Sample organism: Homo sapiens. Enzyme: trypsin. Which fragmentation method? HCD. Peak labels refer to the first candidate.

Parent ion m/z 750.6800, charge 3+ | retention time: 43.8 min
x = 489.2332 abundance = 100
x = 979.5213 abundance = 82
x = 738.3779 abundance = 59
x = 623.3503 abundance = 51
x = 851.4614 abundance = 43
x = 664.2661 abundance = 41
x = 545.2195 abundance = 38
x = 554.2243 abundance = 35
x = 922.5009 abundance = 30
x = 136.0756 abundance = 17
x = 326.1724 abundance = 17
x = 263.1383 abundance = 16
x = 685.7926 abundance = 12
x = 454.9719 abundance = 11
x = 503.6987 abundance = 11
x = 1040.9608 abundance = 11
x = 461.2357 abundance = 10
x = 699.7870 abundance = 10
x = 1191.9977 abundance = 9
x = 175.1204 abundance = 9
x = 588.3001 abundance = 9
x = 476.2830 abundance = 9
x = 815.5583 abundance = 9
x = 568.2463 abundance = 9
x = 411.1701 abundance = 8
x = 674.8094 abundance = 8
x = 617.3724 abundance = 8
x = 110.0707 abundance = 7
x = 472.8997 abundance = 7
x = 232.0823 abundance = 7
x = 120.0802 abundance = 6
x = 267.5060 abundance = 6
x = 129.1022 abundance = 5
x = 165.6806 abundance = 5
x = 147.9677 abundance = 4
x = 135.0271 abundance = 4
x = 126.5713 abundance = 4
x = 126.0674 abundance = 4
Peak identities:
175.1204	y1
476.2830	y4
623.3503	y5
738.3779	y6
851.4614	y7
922.5009	y8
979.5213	y9
503.6987	b9^2
554.2243	b10^2
664.2661	b12^2
699.7870	b13^2
545.2195	b10-H2O^2
110.0707	imm(H)
120.0802	imm(F)
136.0756	imm(Y)
Peptide matches:
* ANHSSHQEDTYGALDFTLSR selected as M+1 (confidence 90%)
PTMs: none; Elemental formula: C95H141N29O35; Theoretical neutral mass: 2248.0145 Da; Bonds covered: 9 of 19; Taxon: Homo sapiens; Observed mass: 2249.018 Da (M+1 peak); Stretches of unproven order: A1-D9, T17-S19